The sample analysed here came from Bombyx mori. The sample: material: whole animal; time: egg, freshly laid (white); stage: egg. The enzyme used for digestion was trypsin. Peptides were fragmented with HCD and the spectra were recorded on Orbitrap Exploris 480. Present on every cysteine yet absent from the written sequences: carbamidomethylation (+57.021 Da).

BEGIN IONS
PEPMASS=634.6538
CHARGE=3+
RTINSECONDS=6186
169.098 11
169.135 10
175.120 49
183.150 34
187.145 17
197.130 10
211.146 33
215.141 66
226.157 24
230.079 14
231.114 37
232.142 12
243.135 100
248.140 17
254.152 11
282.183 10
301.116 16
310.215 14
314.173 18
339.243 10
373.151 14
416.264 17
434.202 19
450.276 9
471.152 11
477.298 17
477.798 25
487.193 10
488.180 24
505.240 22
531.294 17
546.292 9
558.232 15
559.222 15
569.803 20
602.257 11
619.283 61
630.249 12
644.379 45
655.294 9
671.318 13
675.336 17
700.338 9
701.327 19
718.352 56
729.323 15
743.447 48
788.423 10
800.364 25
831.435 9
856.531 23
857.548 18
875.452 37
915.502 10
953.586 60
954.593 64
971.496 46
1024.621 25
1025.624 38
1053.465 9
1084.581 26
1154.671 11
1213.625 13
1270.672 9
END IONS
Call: QFNDALELGT(-h2o)IVNASGDR (0.85); none of these (0.15)
Matched intensity: 34%; Backbone bonds with an ion: 9 of 17; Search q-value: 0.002
Matched peaks: y1 175.120; y4 434.202; y5 505.240; y6 619.283; y7 718.352; y8 831.435; y10 971.496; y11 1084.581; y12 1213.625; y6-NH3 602.257; y7-H2O 700.338; y7-NH3 701.327; b3-NH3 373.151; b4-H2O 487.193; b4-NH3 488.180; b5-H2O 558.232; b5-NH3 559.222; b6-H2O 671.318; b7-H2O 800.364; a2 248.140; LGT(-h2o) internal 254.152; NDA internal 301.116; ALE internal 314.173